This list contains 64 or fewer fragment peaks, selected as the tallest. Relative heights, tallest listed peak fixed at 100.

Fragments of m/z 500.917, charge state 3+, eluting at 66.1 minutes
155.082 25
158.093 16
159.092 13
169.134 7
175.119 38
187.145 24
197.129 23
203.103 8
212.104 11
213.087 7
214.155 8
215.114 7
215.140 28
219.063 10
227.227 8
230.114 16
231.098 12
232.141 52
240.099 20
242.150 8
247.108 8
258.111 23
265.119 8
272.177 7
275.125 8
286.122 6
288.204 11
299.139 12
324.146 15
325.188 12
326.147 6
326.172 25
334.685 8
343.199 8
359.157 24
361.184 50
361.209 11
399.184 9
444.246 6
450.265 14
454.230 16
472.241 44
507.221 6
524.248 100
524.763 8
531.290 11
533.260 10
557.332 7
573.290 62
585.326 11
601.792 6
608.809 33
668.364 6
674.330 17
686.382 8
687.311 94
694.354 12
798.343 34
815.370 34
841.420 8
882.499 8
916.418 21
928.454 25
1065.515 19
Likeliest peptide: LTEQITQYYEGR 0.99
Mods: none; Elemental formula: C66H101N17O23
Peak annotations: 524.248 y4, 687.311 y5, 232.141 y2, 361.184 y3, 472.241 b4, 175.119 y1, 798.343 y6-NH3, 815.370 y6, 215.140 b2, 326.172 b3-H2O, 187.145 a2, 359.157 TEQ internal, 197.129 b2-H2O, 258.111 EQ internal, 916.418 y7, 240.099 EQ-H2O internal, 158.093 y1-NH3, 230.114 TQ internal, 454.230 b4-H2O, 325.188 QIT-H2O internal, 231.098 TE internal, 585.326 b5, 212.104 TQ-H2O internal, 399.184 y6-H2O^2, 203.103 TE-CO internal, 242.150 QI internal, 343.199 QIT internal, 214.155 QI-CO internal, 213.087 TE-H2O internal, 215.114 y2-NH3, 557.332 a5, 444.246 a4, 507.221 y4-NH3, 668.364 b6-H2O

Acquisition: Taxonomy: Danio rerio. For digestion, trypsin was used. The technique used to fragment the peptides was HCD.